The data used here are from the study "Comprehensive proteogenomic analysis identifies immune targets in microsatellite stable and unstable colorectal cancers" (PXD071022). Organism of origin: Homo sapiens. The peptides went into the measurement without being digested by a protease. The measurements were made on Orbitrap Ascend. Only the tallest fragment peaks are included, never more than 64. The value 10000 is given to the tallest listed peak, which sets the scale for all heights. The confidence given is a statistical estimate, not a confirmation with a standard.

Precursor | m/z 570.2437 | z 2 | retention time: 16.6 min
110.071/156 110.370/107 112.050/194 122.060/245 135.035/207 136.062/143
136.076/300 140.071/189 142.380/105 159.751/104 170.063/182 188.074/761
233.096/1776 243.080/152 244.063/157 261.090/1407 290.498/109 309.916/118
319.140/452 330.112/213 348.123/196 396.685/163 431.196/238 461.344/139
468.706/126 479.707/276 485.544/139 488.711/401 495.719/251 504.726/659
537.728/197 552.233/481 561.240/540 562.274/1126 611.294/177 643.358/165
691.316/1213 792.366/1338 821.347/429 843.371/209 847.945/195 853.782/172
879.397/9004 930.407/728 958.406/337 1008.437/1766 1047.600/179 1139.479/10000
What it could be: {"MESTESRHY": "secure, 99%"}
Protein: Double-stranded RNA-specific adenosine deaminase (ADAR, P55265)
Species: Homo sapiens
Observed mass: 1138.473 Da
Residues whose order the peaks leave open: S6-R7
Ion assignments:
| m/z | ion |
|---|---|
| 1139.48 | prec |
| 879.40 | y7 |
| 233.10 | a2 |
| 1008.44 | y8 |
| 261.09 | b2 |
| 792.37 | y6 |
| 691.32 | y5 |
| 562.27 | y4 |
| 930.41 | a8 |
| 504.73 | y8(2+) |
| 561.24 | prec-H2O(2+) |
| 319.14 | y2 |
| 821.35 | b7 |
| 958.41 | b8 |
| 136.08 | imm(Y) |
| 479.71 | b8(2+) |
| 495.72 | y8-H2O(2+) |
| 431.20 | y7-H2O(2+) |
| 330.11 | b3-H2O |
| 348.12 | b3 |
| 396.69 | y6(2+) |
| 110.07 | imm(H) |
| 243.08 | b2-H2O |